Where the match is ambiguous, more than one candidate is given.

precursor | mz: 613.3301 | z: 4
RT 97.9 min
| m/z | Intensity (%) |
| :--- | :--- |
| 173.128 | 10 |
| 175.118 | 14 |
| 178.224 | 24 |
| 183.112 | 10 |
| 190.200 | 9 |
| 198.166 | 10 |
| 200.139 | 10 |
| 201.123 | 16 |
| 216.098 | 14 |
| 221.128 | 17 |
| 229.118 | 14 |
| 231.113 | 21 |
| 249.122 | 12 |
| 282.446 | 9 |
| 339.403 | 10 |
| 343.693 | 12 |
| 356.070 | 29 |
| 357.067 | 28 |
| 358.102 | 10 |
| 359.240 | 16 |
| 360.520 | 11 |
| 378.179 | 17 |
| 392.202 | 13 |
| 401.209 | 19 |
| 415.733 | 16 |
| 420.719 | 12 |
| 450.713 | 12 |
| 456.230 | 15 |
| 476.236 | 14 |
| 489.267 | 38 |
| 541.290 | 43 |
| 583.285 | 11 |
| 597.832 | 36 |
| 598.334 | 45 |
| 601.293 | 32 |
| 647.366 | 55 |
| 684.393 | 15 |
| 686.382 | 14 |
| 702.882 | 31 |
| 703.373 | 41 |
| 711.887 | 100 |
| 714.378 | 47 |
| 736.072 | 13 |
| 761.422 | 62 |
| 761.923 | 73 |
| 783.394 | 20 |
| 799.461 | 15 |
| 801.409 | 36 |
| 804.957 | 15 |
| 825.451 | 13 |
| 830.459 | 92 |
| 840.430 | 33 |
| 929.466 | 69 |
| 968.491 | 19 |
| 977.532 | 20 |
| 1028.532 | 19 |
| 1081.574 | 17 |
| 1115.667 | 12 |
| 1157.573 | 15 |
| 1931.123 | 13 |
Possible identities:
* ERVESLSQVEVILQHSAADIAR, 99%
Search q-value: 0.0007
Taxon: Homo sapiens
Stretches of unproven order: E1-S5, S16-D19, I20-A21
Assigned peaks: 175.118 = y1+, 359.240 = y3+, 703.373 = y7+, 840.430 = y8+, 420.719 = y8++, 968.491 = y9+, 1081.574 = y10+, 541.290 = y10++, 597.832 = y11++, 647.366 = y12++, 711.887 = y13++, 761.422 = y14++, 825.451 = y15++, 601.293 = b5+, 714.378 = b6+, 801.409 = b7+, 401.209 = b7++, 929.466 = b8+, 1028.532 = b9+, 1157.573 = b10+, 598.334 = y6-H2O+, 476.236 = y9-NH3++, 702.882 = y13-H2O++, 249.122 = b4-NH3++, 583.285 = b5-H2O+, 783.394 = b7-H2O+, 392.202 = b7-H2O++, 456.230 = b8-H2O++, 686.382 = a6+, 173.128 = internal SL-CO, 183.112 = internal SL-H2O, 201.123 = internal SL, 216.098 = internal SQ, 229.118 = internal VE, 761.923 = y14++ iso1

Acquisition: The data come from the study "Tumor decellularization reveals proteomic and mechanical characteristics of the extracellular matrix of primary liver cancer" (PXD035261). The sample was sourced from Homo sapiens. Digestion was done with trypsin. Acquired on Orbitrap Fusion Lumos with HCD.